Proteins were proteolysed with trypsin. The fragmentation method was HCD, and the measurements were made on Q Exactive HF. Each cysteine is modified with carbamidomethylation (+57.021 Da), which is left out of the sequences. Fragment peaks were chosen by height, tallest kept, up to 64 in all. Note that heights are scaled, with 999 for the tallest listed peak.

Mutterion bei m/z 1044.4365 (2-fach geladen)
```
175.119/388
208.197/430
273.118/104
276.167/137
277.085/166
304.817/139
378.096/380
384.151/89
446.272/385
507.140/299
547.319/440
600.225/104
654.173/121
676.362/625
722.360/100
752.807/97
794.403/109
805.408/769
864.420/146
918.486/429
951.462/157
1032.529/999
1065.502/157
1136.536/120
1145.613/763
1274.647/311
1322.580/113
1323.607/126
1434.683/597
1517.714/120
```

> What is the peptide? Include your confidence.
1) DDM(ox)EM(ox)CELNLEETGLTR: secure

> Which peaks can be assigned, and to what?
y1 = 175.119 | y2 = 276.167 | int M(ox)E = 277.085 | b3 = 378.096 | y4 = 446.272 | b4 = 507.140 | y5 = 547.319 | b5 = 654.173 | y6 = 676.362 | y7 = 805.408 | y8 = 918.486 | y9 = 1032.529 | y10 = 1145.613 | y11 = 1274.647 | y12 = 1434.683 | y13-CH4SO = 1517.714

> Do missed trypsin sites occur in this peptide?
No missed sites.

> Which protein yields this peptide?
Unconventional myosin-VI (MYO6, Q9UM54), residues 1231 to 1247.